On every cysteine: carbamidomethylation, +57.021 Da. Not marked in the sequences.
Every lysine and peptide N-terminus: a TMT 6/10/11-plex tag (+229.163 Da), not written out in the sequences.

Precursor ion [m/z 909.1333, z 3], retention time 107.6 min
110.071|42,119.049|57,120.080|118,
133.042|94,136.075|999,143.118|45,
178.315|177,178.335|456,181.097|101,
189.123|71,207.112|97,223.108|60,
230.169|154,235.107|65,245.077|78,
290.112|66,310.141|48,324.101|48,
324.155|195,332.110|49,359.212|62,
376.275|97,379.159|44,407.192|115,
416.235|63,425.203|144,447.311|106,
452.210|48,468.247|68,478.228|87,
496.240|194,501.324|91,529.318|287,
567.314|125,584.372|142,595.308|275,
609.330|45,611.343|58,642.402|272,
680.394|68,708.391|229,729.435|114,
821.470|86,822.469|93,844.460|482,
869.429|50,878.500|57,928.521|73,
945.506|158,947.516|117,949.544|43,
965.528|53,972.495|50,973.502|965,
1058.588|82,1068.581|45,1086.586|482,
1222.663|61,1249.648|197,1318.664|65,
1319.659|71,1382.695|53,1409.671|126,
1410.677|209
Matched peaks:
mz,ion
189.123,y2
496.240,y5
821.470,y8
359.212,b1
416.235,b2
529.318,b3
642.402,b4
729.435,b5
844.460,b6
973.502,b7
1086.586,b8
1249.648,b9
1409.671,b10
478.228,y5-H2O
1068.581,b8-H2O
501.324,a3
945.506,a7
1058.588,a8
207.112,internal YA-CO
235.107,internal YA
245.077,internal DE
324.101,internal YC
324.155,internal PPE
332.110,internal SDE
379.159,internal GSYA
425.203,internal PPET
595.308,internal PPETAV
611.343,internal PETAVL
133.042,imm C(cam)
136.075,imm Y
230.169,whole tag
1410.677,b10 iso1
Putative peptide: EGILSDEIYCPPETAVLLGSYAV (confidence 0.99)
Calculated mass: 2724.3771 Da
Precursor mass error: +0.4 ppm
Cleavages seen: 13 of 22
Protein: Ezrin (EZR, P15311)
Position in protein: 108-130
Neutral mass: 2724.378 Da
Termini: one end was not made by the enzyme

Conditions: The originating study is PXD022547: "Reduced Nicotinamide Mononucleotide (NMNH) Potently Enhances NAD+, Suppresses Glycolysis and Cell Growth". The analysed material came from Homo sapiens. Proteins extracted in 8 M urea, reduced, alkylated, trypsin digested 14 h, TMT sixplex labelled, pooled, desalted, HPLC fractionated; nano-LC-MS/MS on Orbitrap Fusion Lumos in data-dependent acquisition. Sample conditions: material: cultured cells. Enzymatic digestion was performed using trypsin. Spectra were acquired by HCD fragmentation; the instrument was Orbitrap Fusion Lumos.